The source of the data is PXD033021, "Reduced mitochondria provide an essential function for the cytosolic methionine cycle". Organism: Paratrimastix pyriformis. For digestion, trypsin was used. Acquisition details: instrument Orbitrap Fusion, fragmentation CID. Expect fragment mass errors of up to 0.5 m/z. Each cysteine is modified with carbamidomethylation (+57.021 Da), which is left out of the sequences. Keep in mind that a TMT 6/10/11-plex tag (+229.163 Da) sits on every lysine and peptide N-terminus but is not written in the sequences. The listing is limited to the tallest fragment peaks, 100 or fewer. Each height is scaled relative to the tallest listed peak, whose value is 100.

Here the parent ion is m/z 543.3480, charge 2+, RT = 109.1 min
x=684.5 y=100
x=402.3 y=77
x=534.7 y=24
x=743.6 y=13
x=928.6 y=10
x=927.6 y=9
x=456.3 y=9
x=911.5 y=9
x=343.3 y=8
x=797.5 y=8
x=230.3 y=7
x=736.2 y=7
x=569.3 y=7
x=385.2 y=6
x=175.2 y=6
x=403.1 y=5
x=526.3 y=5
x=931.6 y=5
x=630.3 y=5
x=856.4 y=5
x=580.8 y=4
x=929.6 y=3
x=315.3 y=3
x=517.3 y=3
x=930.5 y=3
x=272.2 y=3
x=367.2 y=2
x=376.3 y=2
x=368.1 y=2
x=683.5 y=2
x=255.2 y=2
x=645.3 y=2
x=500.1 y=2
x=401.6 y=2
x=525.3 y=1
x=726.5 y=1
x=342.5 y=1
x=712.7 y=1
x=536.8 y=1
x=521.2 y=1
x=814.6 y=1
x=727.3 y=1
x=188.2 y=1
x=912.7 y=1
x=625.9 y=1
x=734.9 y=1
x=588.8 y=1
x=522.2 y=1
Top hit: LLLDLNR 99%
Modified residues: only the fixed ones | Elemental formula: C46[13C]4H89N12[15N]O13 | Calculated monoisotopic mass: 1084.6807 Da | Backbone bonds with an ion: 6 of 6 | Taxon: Paratrimastix pyriformis | Measured neutral mass: 1084.681 Da
What each peak is:
684.5: b4
402.3: y3
534.7: precursor-H2O^2
743.6: y6
456.3: b2
911.5: b6
343.3: b1
797.5: b5
569.3: b3
385.2: y3-NH3
175.2: y1
403.1: y3 isotope
630.3: y5
315.3: a1
517.3: y4
272.2: y2-NH3
912.7: b6 isotope